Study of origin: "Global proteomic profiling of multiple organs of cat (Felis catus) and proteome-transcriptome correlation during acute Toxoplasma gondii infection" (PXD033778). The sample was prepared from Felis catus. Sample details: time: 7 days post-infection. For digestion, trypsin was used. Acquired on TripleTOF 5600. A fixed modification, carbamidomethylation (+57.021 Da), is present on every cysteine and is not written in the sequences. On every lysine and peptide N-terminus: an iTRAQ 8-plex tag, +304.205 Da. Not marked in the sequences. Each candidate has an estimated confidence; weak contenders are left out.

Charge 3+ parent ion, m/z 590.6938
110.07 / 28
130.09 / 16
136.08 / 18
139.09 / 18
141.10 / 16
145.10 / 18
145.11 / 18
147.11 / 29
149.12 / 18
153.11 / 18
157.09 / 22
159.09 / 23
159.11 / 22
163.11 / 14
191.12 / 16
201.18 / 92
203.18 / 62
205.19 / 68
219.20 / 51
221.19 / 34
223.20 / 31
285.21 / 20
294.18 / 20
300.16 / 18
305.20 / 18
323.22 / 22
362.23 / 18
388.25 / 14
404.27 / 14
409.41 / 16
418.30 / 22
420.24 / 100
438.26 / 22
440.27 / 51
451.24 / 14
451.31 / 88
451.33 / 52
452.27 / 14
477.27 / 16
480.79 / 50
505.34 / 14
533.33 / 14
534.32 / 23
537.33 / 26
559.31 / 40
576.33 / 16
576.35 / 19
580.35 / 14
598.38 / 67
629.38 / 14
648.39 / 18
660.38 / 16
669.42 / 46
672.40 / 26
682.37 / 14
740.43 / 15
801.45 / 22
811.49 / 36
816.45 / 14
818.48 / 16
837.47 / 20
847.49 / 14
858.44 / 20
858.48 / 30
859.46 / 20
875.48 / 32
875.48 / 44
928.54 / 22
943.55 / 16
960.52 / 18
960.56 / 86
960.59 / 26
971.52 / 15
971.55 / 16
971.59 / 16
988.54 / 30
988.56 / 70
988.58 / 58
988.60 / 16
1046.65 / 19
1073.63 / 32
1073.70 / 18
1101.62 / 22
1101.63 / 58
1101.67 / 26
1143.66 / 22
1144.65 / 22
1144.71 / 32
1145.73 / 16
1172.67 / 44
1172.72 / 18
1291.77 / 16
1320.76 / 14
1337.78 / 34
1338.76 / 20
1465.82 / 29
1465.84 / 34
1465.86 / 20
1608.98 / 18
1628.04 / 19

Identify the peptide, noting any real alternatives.
DRLEGLLAFK [0.99]

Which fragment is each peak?
420.24 b1+, 559.31 b2-NH3+, 576.33 b2+, 598.38 y2+, 660.38 b9++, 669.42 y3+, 672.40 b3-NH3+, 801.45 b4-NH3+, 818.48 b4+, 847.49 a5+, 858.48 b5-NH3+, 875.48 b5+, 971.55 b6-NH3+, 988.58 b6+, 1101.67 b7+, 1172.67 b8+